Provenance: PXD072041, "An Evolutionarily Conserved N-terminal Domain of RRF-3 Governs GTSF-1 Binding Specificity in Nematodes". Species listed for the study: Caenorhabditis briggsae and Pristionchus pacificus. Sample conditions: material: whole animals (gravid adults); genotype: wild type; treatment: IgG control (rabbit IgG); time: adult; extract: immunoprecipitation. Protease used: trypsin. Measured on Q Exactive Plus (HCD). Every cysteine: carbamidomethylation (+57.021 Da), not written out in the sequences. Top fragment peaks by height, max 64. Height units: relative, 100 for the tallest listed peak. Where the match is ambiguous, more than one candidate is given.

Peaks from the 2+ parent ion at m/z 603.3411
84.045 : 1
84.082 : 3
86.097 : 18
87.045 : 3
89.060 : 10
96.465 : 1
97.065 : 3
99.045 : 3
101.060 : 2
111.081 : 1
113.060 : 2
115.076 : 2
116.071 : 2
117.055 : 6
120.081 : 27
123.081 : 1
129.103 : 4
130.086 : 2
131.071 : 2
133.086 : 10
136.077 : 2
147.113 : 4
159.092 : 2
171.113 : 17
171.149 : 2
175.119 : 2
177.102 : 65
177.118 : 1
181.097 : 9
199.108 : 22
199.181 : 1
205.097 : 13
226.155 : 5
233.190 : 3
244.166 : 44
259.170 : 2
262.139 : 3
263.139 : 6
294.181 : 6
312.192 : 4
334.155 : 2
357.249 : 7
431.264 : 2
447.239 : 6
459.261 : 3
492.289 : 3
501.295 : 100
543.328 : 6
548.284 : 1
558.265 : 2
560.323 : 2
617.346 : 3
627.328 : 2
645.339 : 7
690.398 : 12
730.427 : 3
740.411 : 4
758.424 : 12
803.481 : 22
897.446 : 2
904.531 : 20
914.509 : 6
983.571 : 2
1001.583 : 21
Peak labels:
| m/z | ion |
|---|---|
| 501.295 | y8 2+ |
| 177.102 | a2 |
| 244.166 | y2 |
| 120.081 | immonium F |
| 199.108 | int(PT) |
| 803.481 | y6 |
| 1001.583 | y8 |
| 904.531 | y7 |
| 86.097 | immonium L/I |
| 171.113 | int(PT-CO) |
| 205.097 | b2 |
| 758.424 | int(PTLFWL) |
| 690.398 | y5 |
| 181.097 | int(PT-H2O) |
| 357.249 | y3 |
| 645.339 | b6-H2O |
| 294.181 | int(PTL-H2O) |
| 543.328 | y4 |
| 447.239 | int(LFW) |
| 226.155 | y2-H2O |
| 147.113 | y1 |
| 312.192 | int(PTL) |
| 129.103 | y1-H2O |
| 84.082 | immonium K-NH3 |
| 459.261 | int(FPTL) |
| 492.289 | y8-H2O 2+ |
| 560.323 | int(LFWL) |
| 159.092 | immonium W |
| 334.155 | int(FW) |
| 983.571 | y8-H2O |
| 130.086 | y1-NH3 |
| 548.284 | int(TLFW) |
Leading candidate: GFPTLFWLPK
Confidence: 99%
Next best: nothing close
Cleavages seen: 8 of 9; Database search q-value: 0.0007; Precursor neutral mass: 1204.668 Da; Order taken from the database: G1-F2